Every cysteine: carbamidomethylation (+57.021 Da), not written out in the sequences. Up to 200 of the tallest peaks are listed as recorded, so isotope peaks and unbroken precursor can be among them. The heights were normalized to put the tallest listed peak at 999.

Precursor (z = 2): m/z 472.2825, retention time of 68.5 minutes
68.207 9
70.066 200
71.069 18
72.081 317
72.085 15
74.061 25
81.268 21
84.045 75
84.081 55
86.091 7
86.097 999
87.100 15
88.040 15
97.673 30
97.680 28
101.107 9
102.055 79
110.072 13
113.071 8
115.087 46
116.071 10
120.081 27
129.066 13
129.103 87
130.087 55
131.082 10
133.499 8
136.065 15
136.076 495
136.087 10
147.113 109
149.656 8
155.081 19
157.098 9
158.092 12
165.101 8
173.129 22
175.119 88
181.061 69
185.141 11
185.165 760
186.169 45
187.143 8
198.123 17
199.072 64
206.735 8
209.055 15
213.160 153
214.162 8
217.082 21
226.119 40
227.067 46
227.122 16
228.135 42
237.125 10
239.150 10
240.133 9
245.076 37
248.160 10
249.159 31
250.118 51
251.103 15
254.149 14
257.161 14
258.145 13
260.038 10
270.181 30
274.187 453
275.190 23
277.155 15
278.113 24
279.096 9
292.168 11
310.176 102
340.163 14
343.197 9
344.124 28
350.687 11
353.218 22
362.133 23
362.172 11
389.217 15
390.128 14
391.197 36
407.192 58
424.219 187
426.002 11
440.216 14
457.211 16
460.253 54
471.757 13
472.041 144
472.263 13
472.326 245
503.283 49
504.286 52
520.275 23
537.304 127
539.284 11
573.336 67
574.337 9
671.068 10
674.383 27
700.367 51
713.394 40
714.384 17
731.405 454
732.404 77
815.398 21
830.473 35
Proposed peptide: LVGTIADVR, probability 0.99
Modifications: none
Monoisotopic mass: 942.5498 Da
Precursor error: +0.7 ppm
Explained intensity: 54%
Cleavages seen: 8 of 8
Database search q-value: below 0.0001
Organism: Leishmania tarentolae
Order not shown by the fragments: none
Assignments: 72.081 is imm. V | 74.061 is imm. T | 86.097 is imm. L/I | 87.100 is imm. L/I isotope | 88.040 is imm. D | 129.103 is int. VG-CO | 157.098 is int. VG | 158.092 is y1-NH3 | 175.119 is y1 | 185.165 is a2 | 186.169 is a2 isotope | 213.160 is b2 | 214.162 is b2 isotope | 240.133 is int. VGT-H2O | 257.161 is y2-NH3 | 258.145 is int. VGT | 270.181 is b3 | 274.187 is y2 | 275.190 is y2 isotope | 343.197 is int. GTIA | 353.218 is b4-H2O | 389.217 is y3 | 460.253 is y4 | 573.336 is y5 | 574.337 is y5 isotope | 674.383 is y6 | 713.394 is y7-H2O | 714.384 is y7-NH3 | 731.405 is y7 | 732.404 is y7 isotope | 830.473 is y8
Probably co-isolated: EDYLNYK/2 at m/z 472.72, with 147.113 is y1 | 245.076 is b2 | 310.176 is y2 | 424.219 is y3 | 537.304 is y4 | 700.367 is y5 | 815.398 is y6

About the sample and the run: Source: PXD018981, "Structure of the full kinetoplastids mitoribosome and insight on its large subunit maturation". The study's record names Leishmania tarentolae and Trypanosoma cruzi cruzi. Enzyme: trypsin. Instrument: Q Exactive, HCD.